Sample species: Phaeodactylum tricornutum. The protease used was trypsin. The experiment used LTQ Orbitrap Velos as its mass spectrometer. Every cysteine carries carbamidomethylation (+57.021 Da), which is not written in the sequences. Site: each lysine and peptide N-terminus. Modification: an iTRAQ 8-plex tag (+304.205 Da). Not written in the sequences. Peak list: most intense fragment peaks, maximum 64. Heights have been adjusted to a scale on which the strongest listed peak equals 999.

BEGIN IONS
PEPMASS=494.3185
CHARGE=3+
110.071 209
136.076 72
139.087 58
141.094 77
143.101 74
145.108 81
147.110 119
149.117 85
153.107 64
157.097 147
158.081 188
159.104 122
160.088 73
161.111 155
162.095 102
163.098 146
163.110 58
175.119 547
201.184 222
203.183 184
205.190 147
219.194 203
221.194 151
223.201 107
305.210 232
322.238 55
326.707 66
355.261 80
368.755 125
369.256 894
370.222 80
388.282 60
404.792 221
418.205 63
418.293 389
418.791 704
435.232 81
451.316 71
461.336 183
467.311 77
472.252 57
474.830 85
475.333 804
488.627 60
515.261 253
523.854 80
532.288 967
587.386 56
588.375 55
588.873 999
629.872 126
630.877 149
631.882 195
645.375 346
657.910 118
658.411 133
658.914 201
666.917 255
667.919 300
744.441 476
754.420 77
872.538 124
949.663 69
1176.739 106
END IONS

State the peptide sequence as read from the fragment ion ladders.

Precursor neutral mass is 1479.934 Da (m/z 494.3185, charge state 3+).

We read the y series from the C-terminus, starting from water plus a proton (19.018):
y1 175.119: +156.101 = R
y3 435.232: +260.113 = a gap that fits L/I + M(+15.99), or P + Y (order open)
y4 532.288: +97.056 = P
y5 645.375: +113.087 = L/I
y6 744.441: +99.066 = V
Subtract the last y ion from the whole peptide (MH+): 736.50 = K(+304.21) with the terminal +304.21

Together the steps give KVLP[260.113]R, with each open stretch written as its mass. L = Leu or Ile.

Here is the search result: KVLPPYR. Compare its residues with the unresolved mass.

PY accounts for the 260.113 gap (calc. 260.116).
Total: 1479.939 Da calculated, 1479.934 Da from the precursor.

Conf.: 0.98
Peak assignments:
532.288	y4
369.256	b1++
475.333	b3++
418.791	b2++
175.119	y1
744.441	y6
645.375	y5
515.261	y4-NH3
305.210	whole tag
435.232	y3
523.854	b4++
136.076	imm Y
949.663	b3
418.205	y3-NH3